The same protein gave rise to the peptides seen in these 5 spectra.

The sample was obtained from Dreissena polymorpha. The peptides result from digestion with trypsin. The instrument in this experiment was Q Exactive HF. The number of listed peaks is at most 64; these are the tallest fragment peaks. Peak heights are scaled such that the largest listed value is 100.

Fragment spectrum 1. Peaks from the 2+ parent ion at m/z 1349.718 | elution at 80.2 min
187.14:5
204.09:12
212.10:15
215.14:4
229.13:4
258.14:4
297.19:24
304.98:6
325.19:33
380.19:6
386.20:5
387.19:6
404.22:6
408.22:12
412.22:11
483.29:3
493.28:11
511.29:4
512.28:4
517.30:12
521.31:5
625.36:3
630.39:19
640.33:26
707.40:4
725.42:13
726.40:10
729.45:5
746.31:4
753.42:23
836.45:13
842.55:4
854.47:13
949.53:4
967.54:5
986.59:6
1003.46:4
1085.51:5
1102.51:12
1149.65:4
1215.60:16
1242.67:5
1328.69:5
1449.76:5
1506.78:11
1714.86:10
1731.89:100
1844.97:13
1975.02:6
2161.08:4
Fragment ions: 404.22 -> y_3 +QEK | 517.30 -> y_4 +I | 630.39 -> y_5 +L | 729.45 -> y_6 +V | 842.55 -> y_7 +L | 986.59 -> y_9 +GS | 1149.65 -> y_10 +Y | 1449.76 -> y_13 +GEN | 1506.78 -> y_14 +G | 1731.89 -> y_16 +PQ | 1844.97 -> y_17 +I | 1242.67 -> y_24(2+) | 215.14 -> b_2 +TL | 725.42 -> b_8 | 854.47 -> b_9 +E | 967.54 -> b_10 +I | 258.14 -> y_2-H2O | 386.20 -> y_3-H2O | 387.19 -> y_3-NH3 | 1714.86 -> y_16-NH3 | 408.22 -> b_5-H2O | 521.31 -> b_6-H2O | 707.40 -> b_8-H2O | 836.45 -> b_9-H2O | 949.53 -> b_10-H2O | 187.14 -> a_2 | 212.10 -> PGG internal | 325.19 -> LPGG internal | 412.22 -> PGGIS internal | 511.29 -> PGGISV internal
Top hit: TLPGGISVEIPQGGENYGSLVLIQEK (very high, 99%)

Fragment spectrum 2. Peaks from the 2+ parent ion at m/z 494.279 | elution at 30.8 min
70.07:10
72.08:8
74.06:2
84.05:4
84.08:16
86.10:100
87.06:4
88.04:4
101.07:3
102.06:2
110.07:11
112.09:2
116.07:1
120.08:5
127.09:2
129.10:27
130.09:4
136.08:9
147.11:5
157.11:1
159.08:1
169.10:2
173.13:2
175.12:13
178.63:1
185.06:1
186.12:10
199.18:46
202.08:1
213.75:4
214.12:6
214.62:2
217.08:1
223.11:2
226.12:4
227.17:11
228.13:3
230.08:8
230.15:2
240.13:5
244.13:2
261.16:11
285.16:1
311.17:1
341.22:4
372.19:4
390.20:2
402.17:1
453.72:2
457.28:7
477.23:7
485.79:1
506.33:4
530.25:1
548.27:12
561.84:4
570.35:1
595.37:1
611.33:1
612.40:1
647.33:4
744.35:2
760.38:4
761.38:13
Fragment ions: 147.11 -> y_1 +K | 261.16 -> y_2 +N | 390.20 -> y_3 +E | 477.23 -> y_4 +S | 548.27 -> y_5 +A | 647.33 -> y_6 +V | 761.38 -> y_7 +N | 227.17 -> b_2 +LL | 341.22 -> b_3 +N | 129.10 -> y_1-H2O | 130.09 -> y_1-NH3 | 244.13 -> y_2-NH3 | 372.19 -> y_3-H2O | 530.25 -> y_5-H2O | 744.35 -> y_7-NH3 | 199.18 -> a_2 | 159.08 -> AS internal | 186.12 -> NV-CO internal | 214.12 -> NV internal | 217.08 -> SE internal | 228.13 -> LN internal | 285.16 -> NVA internal | 72.08 -> immonium V | 84.05 -> immonium E-H2O | 84.08 -> immonium K-NH3 | 86.10 -> immonium L/I | 87.06 -> immonium N | 102.06 -> immonium E
Top hit: LLNVASENK (very high, 99%)

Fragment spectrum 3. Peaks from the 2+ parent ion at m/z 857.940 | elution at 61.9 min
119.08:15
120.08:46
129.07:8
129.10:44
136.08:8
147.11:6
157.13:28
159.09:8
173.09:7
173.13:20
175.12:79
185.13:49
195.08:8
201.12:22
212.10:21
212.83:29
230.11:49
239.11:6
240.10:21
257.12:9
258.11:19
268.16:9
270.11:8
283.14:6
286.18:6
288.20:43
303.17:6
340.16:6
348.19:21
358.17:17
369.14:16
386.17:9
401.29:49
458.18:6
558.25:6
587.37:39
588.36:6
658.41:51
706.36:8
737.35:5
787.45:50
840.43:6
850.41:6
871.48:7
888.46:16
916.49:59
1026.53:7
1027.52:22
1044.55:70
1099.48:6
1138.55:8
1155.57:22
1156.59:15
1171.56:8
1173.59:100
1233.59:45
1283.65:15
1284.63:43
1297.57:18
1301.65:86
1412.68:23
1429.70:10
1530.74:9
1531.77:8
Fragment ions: 175.12 -> y_1 +R | 288.20 -> y_2 +I | 401.29 -> y_3 +I | 587.37 -> y_4 +W | 658.41 -> y_5 +A | 787.45 -> y_6 +E | 916.49 -> y_7 +E | 1044.55 -> y_8 +Q | 1173.59 -> y_9 +E | 1301.65 -> y_10 +Q | 1429.70 -> y_11 +Q | 185.13 -> b_2 +LA | 286.18 -> b_3 +T | 1026.53 -> y_8-H2O | 1027.52 -> y_8-NH3 | 1155.57 -> y_9-H2O | 1284.63 -> y_10-NH3 | 1412.68 -> y_11-NH3 | 706.36 -> y_11-H2O(2+) | 268.16 -> b_3-H2O | 1297.57 -> b_11-NH3 | 157.13 -> a_2 | 173.09 -> AT internal | 212.10 -> TQ-H2O internal | 230.11 -> TQ internal | 240.10 -> QE-H2O internal | 257.12 -> QQ internal | 258.11 -> QE internal | 340.16 -> TQQ-H2O internal | 358.17 -> TQQ internal | 386.17 -> QQE internal | 159.09 -> immonium W
Top hit: LATQQEQEEAWIIR (very high, 99%)

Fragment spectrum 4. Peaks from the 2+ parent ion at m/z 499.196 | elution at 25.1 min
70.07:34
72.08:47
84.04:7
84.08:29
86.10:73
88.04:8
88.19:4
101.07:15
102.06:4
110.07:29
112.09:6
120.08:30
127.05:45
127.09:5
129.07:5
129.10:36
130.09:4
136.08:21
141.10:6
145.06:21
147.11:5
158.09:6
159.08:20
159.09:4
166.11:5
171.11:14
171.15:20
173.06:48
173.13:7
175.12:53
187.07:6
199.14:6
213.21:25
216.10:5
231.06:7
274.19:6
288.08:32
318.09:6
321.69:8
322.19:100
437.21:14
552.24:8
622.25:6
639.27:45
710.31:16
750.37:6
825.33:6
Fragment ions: 175.12 -> y_1 +R | 322.19 -> y_2 +F | 437.21 -> y_3 +D | 552.24 -> y_4 +D | 639.27 -> y_5 +S | 710.31 -> y_6 +A | 825.33 -> y_7 +D | 173.06 -> b_2 +GD | 288.08 -> b_3 +D | 158.09 -> y_1-NH3 | 145.06 -> a_2 | 159.08 -> AS internal | 187.07 -> DA internal | 231.06 -> DD internal | 318.09 -> SDD internal | 88.04 -> immonium D | 112.09 -> immonium R-NH3 | 120.08 -> immonium F
Top hit: GDDASDDFR (very high, 99%)

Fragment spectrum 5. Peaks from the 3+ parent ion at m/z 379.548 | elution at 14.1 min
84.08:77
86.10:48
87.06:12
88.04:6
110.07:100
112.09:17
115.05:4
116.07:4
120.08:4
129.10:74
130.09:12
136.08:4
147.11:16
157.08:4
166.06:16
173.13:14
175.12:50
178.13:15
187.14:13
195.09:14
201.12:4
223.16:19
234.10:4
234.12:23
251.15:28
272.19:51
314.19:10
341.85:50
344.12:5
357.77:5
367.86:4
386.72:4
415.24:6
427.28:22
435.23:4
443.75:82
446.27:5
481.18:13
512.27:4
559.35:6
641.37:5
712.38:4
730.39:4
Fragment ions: 175.12 -> y_1 +R | 272.19 -> y_4(2+) +VIR | 386.72 -> y_6(2+) +ND | 415.24 -> y_7(2+) +G | 443.75 -> y_8(2+) +G | 512.27 -> y_9(2+) +H | 341.85 -> y_9(3+) | 251.15 -> b_2 +LH | 314.19 -> y_2-NH3 | 427.28 -> y_3-NH3 | 641.37 -> y_5-NH3 | 435.23 -> y_8-NH3(2+) | 223.16 -> a_2 | 115.05 -> GG internal | 195.09 -> HG internal | 344.12 -> GGND internal | 86.10 -> immonium L/I | 87.06 -> immonium N | 88.04 -> immonium D | 110.07 -> immonium H | 112.09 -> immonium R-NH3
Top hit: LHGGNDVIRR (very high, 99%)

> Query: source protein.
Uncharacterized protein (DPMN_109177, A0A9D4QLQ9).

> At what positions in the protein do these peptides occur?
GDDASDDFR (103-111), LHGGNDVIRR (209-218), LATQQEQEEAWIIR (219-232), LLNVASENK (248-256), TLPGGISVEIPQGGENYGSLVLIQEK (311-336).

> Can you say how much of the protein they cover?
68 of 1032 residues, which is 7%.